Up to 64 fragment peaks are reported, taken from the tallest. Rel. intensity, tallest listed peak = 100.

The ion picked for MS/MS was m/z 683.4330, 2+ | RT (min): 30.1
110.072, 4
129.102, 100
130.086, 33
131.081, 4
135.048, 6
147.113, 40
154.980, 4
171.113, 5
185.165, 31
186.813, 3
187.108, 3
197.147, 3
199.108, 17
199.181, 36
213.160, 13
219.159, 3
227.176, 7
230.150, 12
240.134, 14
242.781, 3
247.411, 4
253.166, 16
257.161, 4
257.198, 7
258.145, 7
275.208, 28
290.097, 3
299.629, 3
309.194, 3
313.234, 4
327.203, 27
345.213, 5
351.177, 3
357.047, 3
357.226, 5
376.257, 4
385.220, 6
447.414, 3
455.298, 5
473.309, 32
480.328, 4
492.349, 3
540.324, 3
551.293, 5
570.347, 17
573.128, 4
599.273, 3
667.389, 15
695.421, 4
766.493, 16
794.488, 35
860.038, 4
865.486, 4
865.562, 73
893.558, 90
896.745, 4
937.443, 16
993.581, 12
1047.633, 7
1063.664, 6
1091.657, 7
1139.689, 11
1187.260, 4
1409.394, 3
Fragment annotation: 147.113 y1; 275.208 y2; 376.257 y3; 473.309 y4; 1139.689 y10; 570.347 y10(2+); 227.176 b2; 480.328 b4; 695.421 b6; 794.488 b7; 893.558 b8; 1091.657 b10; 129.102 y1-18; 130.086 y1-17; 257.198 y2-18; 455.298 y4-18; 199.181 a2; 766.493 a7; 865.562 a8; 1063.664 a10; 171.113 internal PT-28; 199.108 internal PT; 230.150 internal TK; 309.194 internal PTK-18; 327.203 internal PTK; 667.389 internal PRNTVV
Matches:
  LIPRNTVVPTKK	secure
Elemental formula: C62H112N18O16
Theoretical neutral mass: 1364.8504 Da
Error: +0.8 ppm
Share of listed intensity explained: 73%
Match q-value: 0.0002
Taxon: Mus musculus
Measured neutral mass: 1364.851 Da
Residues the ladder does not order: P3-R4, N5-T6

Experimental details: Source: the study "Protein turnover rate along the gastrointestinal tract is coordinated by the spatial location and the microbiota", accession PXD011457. Taxonomy: Mus musculus. Conditions of this sample: fraction: SAX fraction pH 11. Digestion enzyme: trypsin. The method of fragmentation was HCD.